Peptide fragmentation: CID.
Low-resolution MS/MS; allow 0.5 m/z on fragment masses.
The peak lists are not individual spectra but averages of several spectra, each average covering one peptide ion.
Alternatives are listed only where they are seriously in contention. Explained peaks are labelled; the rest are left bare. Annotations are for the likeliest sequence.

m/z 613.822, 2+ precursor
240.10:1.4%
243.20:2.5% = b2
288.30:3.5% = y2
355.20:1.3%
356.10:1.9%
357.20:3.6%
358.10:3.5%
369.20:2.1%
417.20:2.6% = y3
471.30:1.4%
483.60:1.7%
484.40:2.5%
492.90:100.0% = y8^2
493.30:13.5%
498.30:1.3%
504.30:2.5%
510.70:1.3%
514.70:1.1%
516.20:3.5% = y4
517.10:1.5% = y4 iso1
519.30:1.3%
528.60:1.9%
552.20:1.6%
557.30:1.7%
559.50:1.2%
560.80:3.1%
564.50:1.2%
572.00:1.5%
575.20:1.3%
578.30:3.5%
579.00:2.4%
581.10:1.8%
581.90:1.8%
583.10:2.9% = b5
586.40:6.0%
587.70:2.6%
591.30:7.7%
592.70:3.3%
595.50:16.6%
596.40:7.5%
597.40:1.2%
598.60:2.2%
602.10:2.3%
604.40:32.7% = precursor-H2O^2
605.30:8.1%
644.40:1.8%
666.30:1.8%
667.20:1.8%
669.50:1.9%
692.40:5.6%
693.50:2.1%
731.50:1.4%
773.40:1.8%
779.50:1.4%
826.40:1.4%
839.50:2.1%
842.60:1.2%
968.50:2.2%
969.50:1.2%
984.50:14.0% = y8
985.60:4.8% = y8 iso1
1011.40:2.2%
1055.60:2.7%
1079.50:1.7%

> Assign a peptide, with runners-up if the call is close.
LEPNEQVELR (confidence 0.99)